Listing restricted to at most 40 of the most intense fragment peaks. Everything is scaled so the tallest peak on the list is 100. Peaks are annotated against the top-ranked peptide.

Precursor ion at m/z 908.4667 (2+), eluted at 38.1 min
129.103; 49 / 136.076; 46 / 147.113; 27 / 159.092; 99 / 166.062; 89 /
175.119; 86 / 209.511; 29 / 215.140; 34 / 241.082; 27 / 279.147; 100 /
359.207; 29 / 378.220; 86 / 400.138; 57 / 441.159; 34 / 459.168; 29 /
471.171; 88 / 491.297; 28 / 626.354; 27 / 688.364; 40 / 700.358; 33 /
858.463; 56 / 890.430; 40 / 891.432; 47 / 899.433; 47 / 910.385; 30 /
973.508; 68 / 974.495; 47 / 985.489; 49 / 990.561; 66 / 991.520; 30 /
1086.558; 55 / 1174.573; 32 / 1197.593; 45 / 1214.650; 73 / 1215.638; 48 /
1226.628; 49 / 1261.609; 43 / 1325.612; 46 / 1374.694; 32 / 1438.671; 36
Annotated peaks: 136.076 immonium Y | 166.062 b1+ | 175.119 y1+ | 279.147 b2+ | 359.207 y3+ | 378.220 b3+ | 491.297 b4+ | 626.354 y6+ | 973.508 y9-CH4SO+ | 1325.612 y13+ | 1374.694 y14-CH4SO+ | 1438.671 y14+
Top hit: [Formyl]-HIVLSGGSTM[Oxidation]YPGLPSR
Confidence: 0.30
Other candidates: [Formyl]-HIVLSGGSTMYP[Oxidation]GLPSR, 0.10
The peaks do not settle the modification site.

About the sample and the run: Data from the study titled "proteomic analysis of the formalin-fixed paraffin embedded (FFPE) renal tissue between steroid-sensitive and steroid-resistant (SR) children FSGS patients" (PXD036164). The origin of the sample is Homo sapiens. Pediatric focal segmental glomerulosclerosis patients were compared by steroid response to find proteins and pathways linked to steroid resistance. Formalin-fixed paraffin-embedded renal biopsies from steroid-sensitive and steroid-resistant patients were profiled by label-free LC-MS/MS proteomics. The proteins were cleaved with trypsin. Tandem mass spectra were obtained on Q Exactive HF by means of HCD fragmentation.